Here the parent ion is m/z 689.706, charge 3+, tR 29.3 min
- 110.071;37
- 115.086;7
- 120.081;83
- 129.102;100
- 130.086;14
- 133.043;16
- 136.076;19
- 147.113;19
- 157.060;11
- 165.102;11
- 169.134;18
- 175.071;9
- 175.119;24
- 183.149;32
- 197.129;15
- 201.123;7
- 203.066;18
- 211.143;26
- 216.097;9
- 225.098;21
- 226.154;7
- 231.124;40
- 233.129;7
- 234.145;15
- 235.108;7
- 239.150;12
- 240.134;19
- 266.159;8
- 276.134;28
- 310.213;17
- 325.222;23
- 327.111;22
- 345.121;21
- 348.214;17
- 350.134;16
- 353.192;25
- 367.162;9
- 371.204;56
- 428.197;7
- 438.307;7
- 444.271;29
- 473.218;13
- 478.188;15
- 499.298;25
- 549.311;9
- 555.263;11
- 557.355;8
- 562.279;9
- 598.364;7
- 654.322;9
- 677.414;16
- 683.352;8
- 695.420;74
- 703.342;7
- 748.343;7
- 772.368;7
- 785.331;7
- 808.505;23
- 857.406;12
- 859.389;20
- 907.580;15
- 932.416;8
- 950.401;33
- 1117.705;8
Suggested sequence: SDFQKPSC(+57.02)PLVLPVKHSK
Reliability: very high, 99%
PTMs: carbamidomethylation on C8
Chemical formula: C93H151N25O26S
Theoretical neutral mass: 2066.0983 Da
Matched intensity: 75%
Precursor neutral mass: 2066.096 Da
Stretches of unproven order: S1-D2, K5-P6, S7-C8, P9-L10
Marked peaks:
129.10	y1-H2O
120.08	imm F
695.42	y6
371.20	y3
110.07	imm H
950.40	b8
183.15	int(PL-CO)
276.13	int(FQ)
211.14	int(PL)
499.30	y4
353.19	y3-H2O
325.22	int(PVK)
808.51	y7
327.11	int(PSC(+57.02)-H2O)
345.12	int(PSC(+57.02))
225.10	int(HS)
147.11	y1
203.07	b2
169.13	int(PV-CO)
310.21	int(PLV)
348.21	y6²⁺
350.13	b3
133.04	imm C(cam)
677.41	y6-H2O
234.15	y2
907.58	y8
478.19	b4
197.13	int(PV)
130.09	y1-NH3
473.22	int(KPSC(+57.02))
555.26	int(PSC(+57.02)PL)
549.31	int(PVKHS)
175.07	a2
266.16	int(KH)
1117.71	y10
598.36	y5
438.31	int(LPVK)
772.37	b7-H2O
703.34	b6
226.15	int(KP)

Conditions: Sample details: run type: standard. Fragmentation type: HCD. Material: synthetic peptides.